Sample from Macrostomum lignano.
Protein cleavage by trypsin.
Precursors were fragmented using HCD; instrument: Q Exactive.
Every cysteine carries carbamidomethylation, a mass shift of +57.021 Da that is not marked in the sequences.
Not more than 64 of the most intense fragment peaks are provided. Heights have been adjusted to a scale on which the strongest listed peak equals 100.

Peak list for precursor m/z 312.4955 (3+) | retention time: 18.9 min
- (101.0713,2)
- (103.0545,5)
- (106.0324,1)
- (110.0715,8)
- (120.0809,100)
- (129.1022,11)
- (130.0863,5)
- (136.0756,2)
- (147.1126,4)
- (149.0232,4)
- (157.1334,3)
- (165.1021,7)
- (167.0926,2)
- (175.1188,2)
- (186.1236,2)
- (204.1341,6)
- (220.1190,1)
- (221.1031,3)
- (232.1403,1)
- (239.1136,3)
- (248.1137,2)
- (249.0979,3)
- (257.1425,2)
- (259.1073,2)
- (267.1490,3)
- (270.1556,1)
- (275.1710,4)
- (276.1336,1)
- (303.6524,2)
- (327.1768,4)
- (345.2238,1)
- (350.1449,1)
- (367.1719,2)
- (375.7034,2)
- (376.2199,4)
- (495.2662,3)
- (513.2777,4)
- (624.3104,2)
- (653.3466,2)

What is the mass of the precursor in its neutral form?
934.465 Da, calculated as (m/z − 1.00728) × 3.

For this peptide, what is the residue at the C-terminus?
The residue is lysine (K).

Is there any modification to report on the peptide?
No, none.

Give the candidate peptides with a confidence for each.
FFQHTAGK
Estimated confidence: 99%

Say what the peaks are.
y1 +K (147.1126), y2 +G (204.1341), y3 +A (275.1710), y4 +T (376.2199), y5 +H (513.2777), y5²⁺ (257.1425), y1-H2O (129.1022), y1-NH3 (130.0863), y2-H2O (186.1236), y5-H2O (495.2662), y6-NH3 (624.3104), a2 (267.1490), internal-HT-H2O (221.1031), internal-HT (239.1136), internal-FQ (276.1336), internal-QHT (367.1719), immonium Q (101.0713), immonium H (110.0715), immonium F (120.0809)